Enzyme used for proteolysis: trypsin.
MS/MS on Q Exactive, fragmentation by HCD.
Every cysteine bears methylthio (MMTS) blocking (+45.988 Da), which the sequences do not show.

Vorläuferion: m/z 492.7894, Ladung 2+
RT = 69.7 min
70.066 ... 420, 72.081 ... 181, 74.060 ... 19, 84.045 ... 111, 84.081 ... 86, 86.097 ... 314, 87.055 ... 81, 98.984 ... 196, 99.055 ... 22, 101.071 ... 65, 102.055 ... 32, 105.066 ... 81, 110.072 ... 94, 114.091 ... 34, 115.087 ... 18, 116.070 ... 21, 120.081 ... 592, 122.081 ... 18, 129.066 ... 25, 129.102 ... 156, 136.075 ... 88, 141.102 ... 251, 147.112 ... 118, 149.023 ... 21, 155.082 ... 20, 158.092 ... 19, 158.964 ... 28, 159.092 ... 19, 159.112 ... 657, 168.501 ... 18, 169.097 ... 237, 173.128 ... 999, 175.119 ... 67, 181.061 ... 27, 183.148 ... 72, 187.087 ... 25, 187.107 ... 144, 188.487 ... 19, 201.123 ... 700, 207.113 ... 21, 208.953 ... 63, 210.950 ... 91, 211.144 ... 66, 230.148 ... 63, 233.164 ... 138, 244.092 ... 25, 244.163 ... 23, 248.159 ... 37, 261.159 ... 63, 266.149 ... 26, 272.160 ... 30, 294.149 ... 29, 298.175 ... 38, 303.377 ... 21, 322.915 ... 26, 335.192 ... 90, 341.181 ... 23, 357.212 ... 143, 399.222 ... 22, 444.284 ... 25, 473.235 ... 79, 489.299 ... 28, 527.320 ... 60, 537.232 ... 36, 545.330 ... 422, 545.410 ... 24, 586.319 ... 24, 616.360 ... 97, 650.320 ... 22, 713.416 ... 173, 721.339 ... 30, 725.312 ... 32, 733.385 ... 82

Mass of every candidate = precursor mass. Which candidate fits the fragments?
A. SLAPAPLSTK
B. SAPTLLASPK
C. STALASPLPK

SLAPAPLSTK, candidate A. In terms of matched b and y ions, the counts are 9 for A, 2 for B and 2 for C.

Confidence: secure
Fragment matches: a2 173.128, b2 201.123, y5 545.330, Imm-P 70.066, Imm-L/I 86.097, int. AP-CO 141.102, int. AP 169.097, y7 713.416, y1-H2O 129.102, y7^2 357.212, y1 147.112, y6 616.360, y3 335.192, Imm-K-NH3 84.081, int. PL-CO 183.148, int. PL 211.144, y2-H2O 230.148, y5-H2O 527.320, int. PLS 298.175, y2 248.159, b3 272.160, int. PAP 266.149, a3 244.163, int. PLST 399.222, Imm-T 74.060